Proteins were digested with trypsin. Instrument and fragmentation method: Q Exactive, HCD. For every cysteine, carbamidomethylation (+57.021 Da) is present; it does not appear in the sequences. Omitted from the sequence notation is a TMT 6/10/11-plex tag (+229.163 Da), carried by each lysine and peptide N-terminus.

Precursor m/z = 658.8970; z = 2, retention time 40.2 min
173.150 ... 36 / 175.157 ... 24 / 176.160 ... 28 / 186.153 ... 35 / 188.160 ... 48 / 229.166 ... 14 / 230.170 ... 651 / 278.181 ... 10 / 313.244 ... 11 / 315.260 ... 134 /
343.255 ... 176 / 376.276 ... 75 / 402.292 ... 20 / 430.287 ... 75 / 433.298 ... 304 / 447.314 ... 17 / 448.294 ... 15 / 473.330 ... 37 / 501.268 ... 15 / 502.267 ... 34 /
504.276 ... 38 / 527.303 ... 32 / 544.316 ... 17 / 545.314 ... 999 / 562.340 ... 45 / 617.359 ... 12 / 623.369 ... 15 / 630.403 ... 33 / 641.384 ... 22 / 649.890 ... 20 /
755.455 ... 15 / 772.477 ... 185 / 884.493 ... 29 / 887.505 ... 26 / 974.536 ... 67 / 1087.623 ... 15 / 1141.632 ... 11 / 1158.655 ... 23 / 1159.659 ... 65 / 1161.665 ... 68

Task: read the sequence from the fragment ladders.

The neutral mass calculated from the precursor m/z 658.8970 and charge 2+ is 1315.779 Da.

y ladder, starting at 19.018 for water plus a proton, read from the C-terminus:
y1 376.276: +357.258 = K(+229.16)
y2 433.298: +57.022 = G
y3 562.340: +129.042 = E
y5 772.477: +210.137 = tentatively L/I + P, order unknown
y6 887.505: +115.028 = D
y7 974.536: +87.031 = S
Interval from the last y ion to the full peptide (MH+): 342.25 = L/I with the terminal +229.16

From a start of one proton (1.007), the b ions read from the N-terminal end:
b1 343.255: +342.248 = L/I with the terminal +229.16
b2 430.287: +87.032 = S
b3 545.314: +115.027 = D
b5 755.455: +210.141 = tentatively L/I + P, order unknown
b6 884.493: +129.038 = E
(MH+ - H2O) less the final b ion: 414.28 = tentatively G + K(+229.16), order unknown

Partial sequence: LSD{210.141}EGK. Mass does not tell L from I, so L stands for either.

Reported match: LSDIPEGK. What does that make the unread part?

210.141: IP, 210.137 by calculation
Calculated mass 1315.775 Da; observed 1315.779 Da.

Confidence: near certain
Peak labels: b3 at 545.31, tag ion at 230.17, y2 at 433.30, y5 at 772.48, b1 at 343.26, a1 at 315.26, b2 at 430.29, y1 at 376.28, y7 at 974.54, y3 at 562.34, b3-H2O at 527.30, b6 at 884.49, y6 at 887.51, y4-H2O at 641.38, a2 at 402.29, precursor-H2O 2+ at 649.89, b5 at 755.46